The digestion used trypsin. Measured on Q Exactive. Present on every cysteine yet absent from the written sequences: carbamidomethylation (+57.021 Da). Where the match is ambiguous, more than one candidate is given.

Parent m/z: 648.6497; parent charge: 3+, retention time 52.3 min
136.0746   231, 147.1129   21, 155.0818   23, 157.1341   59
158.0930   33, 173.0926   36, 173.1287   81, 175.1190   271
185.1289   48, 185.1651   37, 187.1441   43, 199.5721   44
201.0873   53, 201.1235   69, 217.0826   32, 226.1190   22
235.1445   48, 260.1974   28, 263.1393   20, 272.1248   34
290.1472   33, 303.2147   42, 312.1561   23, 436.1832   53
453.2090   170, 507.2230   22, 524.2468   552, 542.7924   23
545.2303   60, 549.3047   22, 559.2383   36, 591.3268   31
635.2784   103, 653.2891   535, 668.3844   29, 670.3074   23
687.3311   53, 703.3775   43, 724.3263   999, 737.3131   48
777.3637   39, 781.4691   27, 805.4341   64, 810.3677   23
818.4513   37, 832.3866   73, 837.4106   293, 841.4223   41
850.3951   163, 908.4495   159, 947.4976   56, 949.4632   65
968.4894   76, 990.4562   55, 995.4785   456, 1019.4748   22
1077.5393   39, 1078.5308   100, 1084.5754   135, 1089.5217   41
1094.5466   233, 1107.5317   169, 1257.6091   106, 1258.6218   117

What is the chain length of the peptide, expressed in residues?
17 amino acid residues.

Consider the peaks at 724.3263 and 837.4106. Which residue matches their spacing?
The gap equals 113.0843 and corresponds to leucine or isoleucine (L/I), which has a residue mass of 113.0841.

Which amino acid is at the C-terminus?
Arginine [R].

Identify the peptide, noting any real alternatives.
LSEDNKYVSALAEAYDR
Conf.: 99%
Could also be: n/a

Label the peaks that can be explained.
136.0746 → imm Y
157.1341 → int. AL-CO
158.0930 → y1-NH3
173.0926 → int. AE-CO
173.1287 → a2
175.1190 → y1
185.1289 → int. AL
201.0873 → int. AE
201.1235 → b2
217.0826 → int. SE
235.1445 → int. YV-CO
263.1393 → int. YV
272.1248 → int. AEA
290.1472 → y2
312.1561 → b3-H2O
436.1832 → y3-NH3
453.2090 → y3
507.2230 → y4-NH3
524.2468 → y4
559.2383 → b5
635.2784 → y5-H2O
653.2891 → y5
670.3074 → b6-NH3
687.3311 → b6
724.3263 → y6
832.3866 → b7-H2O
837.4106 → y7
850.3951 → b7
908.4495 → y8
949.4632 → b8
995.4785 → y9
1019.4748 → b9-NH3
1089.5217 → b10-H2O
1094.5466 → y10
1107.5317 → b10
1257.6091 → y11
1258.6218 → y11 iso1

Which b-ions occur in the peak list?
b2, b5, b6, b7, b8 and b10.

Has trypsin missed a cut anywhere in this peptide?
n = 1; after K6.

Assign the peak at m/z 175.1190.
mz=175.1190; ion=y1; description=the last residue (R), charge 1+